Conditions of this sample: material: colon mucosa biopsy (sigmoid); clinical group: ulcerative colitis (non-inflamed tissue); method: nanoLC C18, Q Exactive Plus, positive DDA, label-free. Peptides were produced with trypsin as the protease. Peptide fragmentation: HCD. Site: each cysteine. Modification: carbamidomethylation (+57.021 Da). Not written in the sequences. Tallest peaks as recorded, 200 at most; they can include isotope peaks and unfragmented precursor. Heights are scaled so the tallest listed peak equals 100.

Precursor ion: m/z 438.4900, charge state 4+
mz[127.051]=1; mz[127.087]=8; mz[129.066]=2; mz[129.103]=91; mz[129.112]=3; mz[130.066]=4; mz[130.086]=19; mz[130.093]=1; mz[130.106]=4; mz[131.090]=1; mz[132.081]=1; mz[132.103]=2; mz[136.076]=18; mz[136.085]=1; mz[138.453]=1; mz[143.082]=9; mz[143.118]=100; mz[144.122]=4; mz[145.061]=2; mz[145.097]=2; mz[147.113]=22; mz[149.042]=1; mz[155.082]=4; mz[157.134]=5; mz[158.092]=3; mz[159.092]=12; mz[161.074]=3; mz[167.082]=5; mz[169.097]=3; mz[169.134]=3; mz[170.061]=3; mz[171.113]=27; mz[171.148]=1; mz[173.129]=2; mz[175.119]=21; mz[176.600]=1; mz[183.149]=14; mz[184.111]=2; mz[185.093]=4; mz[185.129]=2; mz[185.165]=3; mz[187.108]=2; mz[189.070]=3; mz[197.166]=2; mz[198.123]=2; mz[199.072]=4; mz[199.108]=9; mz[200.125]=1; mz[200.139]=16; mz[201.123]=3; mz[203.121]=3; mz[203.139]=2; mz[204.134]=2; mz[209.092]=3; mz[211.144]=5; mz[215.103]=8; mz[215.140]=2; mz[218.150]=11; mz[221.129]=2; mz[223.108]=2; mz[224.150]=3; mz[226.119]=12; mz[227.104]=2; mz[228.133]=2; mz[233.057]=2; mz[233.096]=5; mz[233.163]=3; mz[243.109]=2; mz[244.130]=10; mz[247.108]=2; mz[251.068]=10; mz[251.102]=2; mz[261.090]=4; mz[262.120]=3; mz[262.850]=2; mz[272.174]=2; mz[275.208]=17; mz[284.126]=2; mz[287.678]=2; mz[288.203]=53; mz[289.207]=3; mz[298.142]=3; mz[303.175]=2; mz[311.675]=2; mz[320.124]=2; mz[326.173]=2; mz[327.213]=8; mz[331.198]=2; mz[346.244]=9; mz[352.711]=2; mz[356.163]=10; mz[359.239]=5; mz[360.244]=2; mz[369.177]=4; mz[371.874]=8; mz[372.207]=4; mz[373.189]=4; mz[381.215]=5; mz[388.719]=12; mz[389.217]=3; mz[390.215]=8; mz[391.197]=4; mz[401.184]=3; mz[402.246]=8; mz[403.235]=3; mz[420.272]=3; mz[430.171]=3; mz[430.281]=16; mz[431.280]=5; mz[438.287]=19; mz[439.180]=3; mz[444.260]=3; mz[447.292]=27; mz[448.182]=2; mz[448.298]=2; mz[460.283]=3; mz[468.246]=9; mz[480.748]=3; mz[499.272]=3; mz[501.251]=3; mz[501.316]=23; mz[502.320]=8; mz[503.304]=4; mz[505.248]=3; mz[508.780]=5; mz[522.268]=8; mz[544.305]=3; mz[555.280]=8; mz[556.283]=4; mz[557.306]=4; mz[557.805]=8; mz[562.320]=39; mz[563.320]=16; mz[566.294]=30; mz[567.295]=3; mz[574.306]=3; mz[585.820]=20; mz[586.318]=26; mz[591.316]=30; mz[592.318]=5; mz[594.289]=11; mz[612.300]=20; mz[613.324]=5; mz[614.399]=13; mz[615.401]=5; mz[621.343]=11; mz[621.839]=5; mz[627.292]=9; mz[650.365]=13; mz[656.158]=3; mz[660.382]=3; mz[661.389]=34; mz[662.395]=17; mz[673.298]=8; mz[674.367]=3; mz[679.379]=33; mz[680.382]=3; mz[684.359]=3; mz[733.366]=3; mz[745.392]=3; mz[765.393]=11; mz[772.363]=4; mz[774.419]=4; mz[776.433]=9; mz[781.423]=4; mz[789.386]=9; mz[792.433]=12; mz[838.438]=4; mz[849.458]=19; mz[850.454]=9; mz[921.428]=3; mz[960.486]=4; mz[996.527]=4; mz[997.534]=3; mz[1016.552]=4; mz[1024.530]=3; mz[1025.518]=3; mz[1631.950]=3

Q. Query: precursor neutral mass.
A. The expression (m/z − 1.00728) × 4 evaluates to 1749.931 Da.

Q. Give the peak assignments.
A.
ion	m/z
a2	143.118
y1-H2O	129.103
y5	562.320
y6	661.389
y4	447.292
b2	171.113
y1	147.113
y8	849.458
y1-NH3	130.086
y6 13C	662.395
y2	275.208
y5 13C	563.320
y7	792.433
y3	346.244
internal KFN	390.215
internal DKF	391.197
a2 13C	144.122
y9-NH3	960.486
b7	774.419
y9-NH3++	480.748
y4++	224.150
y5-H2O	544.305
y6++	331.198
y4 13C	448.298
y1-NH3 13C	131.090

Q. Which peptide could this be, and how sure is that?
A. GLVDKFNQGMVDTAKK, probability 90%

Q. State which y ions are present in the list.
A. y1, y2, y3, y4, y5, y6, y7 and y8.